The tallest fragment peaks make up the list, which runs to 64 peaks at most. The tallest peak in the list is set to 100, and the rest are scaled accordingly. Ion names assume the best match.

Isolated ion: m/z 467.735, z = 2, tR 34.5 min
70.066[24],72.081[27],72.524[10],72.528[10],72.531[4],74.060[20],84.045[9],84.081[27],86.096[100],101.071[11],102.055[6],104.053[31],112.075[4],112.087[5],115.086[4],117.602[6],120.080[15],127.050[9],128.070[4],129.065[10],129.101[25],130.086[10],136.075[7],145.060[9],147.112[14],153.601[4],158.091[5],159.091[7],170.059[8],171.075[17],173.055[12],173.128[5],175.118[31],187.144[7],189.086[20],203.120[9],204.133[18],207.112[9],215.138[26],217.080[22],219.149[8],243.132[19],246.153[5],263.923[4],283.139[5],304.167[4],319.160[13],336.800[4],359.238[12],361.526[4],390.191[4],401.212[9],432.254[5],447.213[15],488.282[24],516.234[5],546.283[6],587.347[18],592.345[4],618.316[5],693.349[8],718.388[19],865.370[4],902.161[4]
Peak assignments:
m/z 175.118: y1 +R
m/z 246.153: y2 +A
m/z 359.238: y3 +L
m/z 488.282: y4 +E
m/z 587.347: y5 +V
m/z 718.388: y6 +M
m/z 217.080: b2 +TD
m/z 158.091: y1-NH3
m/z 74.060: a1
m/z 189.086: a2
m/z 72.081: imm(V)
m/z 84.045: imm(E-H2O)
m/z 86.096: imm(L/I)
m/z 102.055: imm(E)
m/z 104.053: imm(M)
m/z 112.087: imm(R-NH3)
Suggested sequence: TDMVELAR
ID confidence: 0.99
Modified residues: none
Formula: C38H67N11O14S
Cleavages seen: 6 of 7
Taxon: Nitrospira moscoviensis
Observed mass: 933.455 Da
Residues whose order the peaks leave open: T1-D2
Probably co-isolated: IEFVGADGK, charge 2, m/z 468.24; its peaks: y1 147.112, y2 204.133, b2 243.132, y3 319.160, y5 447.213, y6 546.283, y7 693.349

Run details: Sampled organism(s): Nitrospira moscoviensis. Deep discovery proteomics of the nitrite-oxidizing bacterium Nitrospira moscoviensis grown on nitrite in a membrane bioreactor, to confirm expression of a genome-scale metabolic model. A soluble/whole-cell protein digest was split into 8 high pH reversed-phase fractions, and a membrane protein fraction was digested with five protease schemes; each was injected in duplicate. Conditions of this sample: run type: fraction series; strain: M-1; genome: NZ_CP011801.1; material: cells; medium: NOB mineral salts medium with nitrite; setting: membrane bioreactor, steady state; extract: soluble protein fraction, high pH reversed-phase fractionated; fraction: high pH fraction 2. The protease here was trypsin. The instrument used was Q Exactive.